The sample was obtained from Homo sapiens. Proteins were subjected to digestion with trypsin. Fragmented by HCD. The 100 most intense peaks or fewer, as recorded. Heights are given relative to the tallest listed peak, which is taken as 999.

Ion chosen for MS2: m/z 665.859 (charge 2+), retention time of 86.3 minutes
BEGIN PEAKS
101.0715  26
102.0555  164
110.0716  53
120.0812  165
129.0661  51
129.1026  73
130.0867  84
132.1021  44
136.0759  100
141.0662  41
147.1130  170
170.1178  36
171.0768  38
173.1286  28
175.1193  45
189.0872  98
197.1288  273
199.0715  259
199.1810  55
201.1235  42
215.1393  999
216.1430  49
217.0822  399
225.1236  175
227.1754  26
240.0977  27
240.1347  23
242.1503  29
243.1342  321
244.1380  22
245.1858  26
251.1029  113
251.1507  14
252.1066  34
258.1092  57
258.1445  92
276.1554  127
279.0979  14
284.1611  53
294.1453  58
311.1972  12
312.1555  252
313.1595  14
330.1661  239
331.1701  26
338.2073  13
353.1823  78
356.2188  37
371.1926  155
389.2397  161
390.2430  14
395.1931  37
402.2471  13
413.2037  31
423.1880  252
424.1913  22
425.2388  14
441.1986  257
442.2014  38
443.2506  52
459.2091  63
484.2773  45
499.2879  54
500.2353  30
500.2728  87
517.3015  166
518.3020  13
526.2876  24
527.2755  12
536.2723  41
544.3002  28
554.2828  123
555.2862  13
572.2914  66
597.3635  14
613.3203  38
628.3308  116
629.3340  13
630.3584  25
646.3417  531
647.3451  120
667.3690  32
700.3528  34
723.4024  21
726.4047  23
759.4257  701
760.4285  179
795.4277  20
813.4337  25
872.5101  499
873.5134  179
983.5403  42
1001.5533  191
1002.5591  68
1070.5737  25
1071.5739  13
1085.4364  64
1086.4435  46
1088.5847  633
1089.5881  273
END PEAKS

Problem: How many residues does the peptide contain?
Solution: Number of residues: 11.

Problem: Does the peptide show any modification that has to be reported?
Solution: Yes, the peptide is modified: deamidation on Q10.

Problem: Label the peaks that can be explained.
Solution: 147.1130 [y1 +K]; 276.1554 [y2 +Q[Deamidated]]; 389.2397 [y3 +L]; 517.3015 [y4 +Q]; 646.3417 [y5 +E]; 759.4257 [y6 +I]; 872.5101 [y7 +L]; 1001.5533 [y8 +E]; 1088.5847 [y9 +S]; 243.1342 [b2 +EL]; 330.1661 [b3 +S]; 459.2091 [b4 +E]; 572.2914 [b5 +L]; 129.1026 [y1-H2O]; 130.0867 [y1-NH3]; 258.1445 [y2-H2O]; 499.2879 [y4-H2O]; 500.2728 [y4-NH3]; 628.3308 [y5-H2O]; 983.5403 [y8-H2O]; 1070.5737 [y9-H2O]; 225.1236 [b2-H2O]; 312.1555 [b3-H2O]; 441.1986 [b4-H2O]; 554.2828 [b5-H2O]; 102.0555 [a1]; 215.1393 [a2]; 544.3002 [a5]; 173.1286 [internal-LS-CO]; 189.0872 [internal-SE-CO]; 199.0715 [internal-SE-H2O]; 199.1810 [internal-LI-CO]; 201.1235 [internal-LS]; 217.0822 [internal-SE]; 227.1754 [internal-LI]; 240.0977 [internal-EQ-H2O]; 242.1503 [internal-QL]; 258.1092 [internal-EQ]; 338.2073 [internal-ELI-H2O]; 353.1823 [internal-IEQ-H2O]; 356.2188 [internal-ELI]; 371.1926 [internal-IEQ]; 443.2506 [internal-LSEL]; 484.2773 [internal-LIEQ]; 500.2353 [internal-EQLQ[Deamidated]]; 101.0715 [immonium Q]; 216.1430 [a2 13C]; 244.1380 [b2 13C]; 313.1595 [b3-H2O 13C]; 331.1701 [b3 13C]; 390.2430 [y3 13C]; 442.2014 [b4-H2O 13C]; 518.3020 [y4 13C]; 555.2862 [b5-H2O 13C]; 629.3340 [y5-H2O 13C]; 647.3451 [y5 13C]; 760.4285 [y6 13C]; 873.5134 [y7 13C]; 1002.5591 [y8 13C]; 1071.5739 [y9-H2O 13C]; 1089.5881 [y9 13C]

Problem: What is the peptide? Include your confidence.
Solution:
1. ELSELIEQLQ[Deamidated]K, 0.99

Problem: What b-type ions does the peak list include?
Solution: b2, b3, b4 and b5.

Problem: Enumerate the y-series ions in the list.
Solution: y1, y2, y3, y4, y5, y6, y7, y8 and y9.

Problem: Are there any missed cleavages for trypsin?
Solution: No missed sites.